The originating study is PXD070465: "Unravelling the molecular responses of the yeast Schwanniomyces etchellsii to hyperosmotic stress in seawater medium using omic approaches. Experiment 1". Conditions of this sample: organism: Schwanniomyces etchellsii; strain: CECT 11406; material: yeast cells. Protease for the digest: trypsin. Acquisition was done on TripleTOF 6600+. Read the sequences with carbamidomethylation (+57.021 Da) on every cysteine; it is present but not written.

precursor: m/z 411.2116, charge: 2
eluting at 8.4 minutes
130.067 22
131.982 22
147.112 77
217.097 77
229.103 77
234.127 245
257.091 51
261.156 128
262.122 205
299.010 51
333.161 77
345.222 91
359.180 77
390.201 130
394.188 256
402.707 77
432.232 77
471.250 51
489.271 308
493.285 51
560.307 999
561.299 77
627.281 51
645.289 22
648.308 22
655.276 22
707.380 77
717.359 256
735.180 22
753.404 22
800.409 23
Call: NFAVEGGK
Probability: 0.99
Mods: none | Elemental formula: C36H56N10O12 | Error: +0.9 ppm | Precursor neutral mass: 820.409 Da | Order taken from the database: none
Annotation:
130.067 22 "?"
131.982 22 "?"
147.112 77 "y1"
217.097 77 "?"
229.103 77 "?"
234.127 245 "a2"
257.091 51 "?"
261.156 128 "y3"
262.122 205 "b2"
299.010 51 "?"
333.161 77 "b3"
345.222 91 "?"
359.180 77 "?"
390.201 130 "y4"
394.188 256 "?"
402.707 77 "precursor-NH3++"
432.232 77 "b4"
471.250 51 "y5-H2O"
489.271 308 "y5"
493.285 51 "?"
560.307 999 "y6"
561.299 77 "?"
627.281 51 "?"
645.289 22 "?"
648.308 22 "?"
655.276 22 "?"
707.380 77 "y7"
717.359 256 "?"
735.180 22 "?"
753.404 22 "?"
800.409 23 "?"